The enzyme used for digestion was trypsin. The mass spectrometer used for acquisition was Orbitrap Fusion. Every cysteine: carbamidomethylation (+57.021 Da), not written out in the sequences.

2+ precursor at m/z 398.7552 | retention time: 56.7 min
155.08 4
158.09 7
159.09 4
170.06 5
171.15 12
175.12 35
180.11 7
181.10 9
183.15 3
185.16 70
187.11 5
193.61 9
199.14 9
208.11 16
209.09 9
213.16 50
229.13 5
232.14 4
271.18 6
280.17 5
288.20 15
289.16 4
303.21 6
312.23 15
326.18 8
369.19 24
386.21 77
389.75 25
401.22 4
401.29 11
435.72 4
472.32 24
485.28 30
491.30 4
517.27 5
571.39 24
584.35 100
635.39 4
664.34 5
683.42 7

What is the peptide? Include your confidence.
LVVVPGGR (confidence 99%)

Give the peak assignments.
int PG	155.08
y1-NH3	158.09
int VV-CO	171.15
y1	175.12
a2	185.16
y4²⁺	193.61
int VV	199.14
b2	213.16
y2	232.14
y3	289.16
b3	312.23
y4-NH3	369.19
y4	386.21
p-H2O²⁺	389.75
y5	485.28
y6	584.35
y7	683.42

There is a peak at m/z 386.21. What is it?
m/z 386.21 is y4: the last 4 residues (PGGR), charge 1+.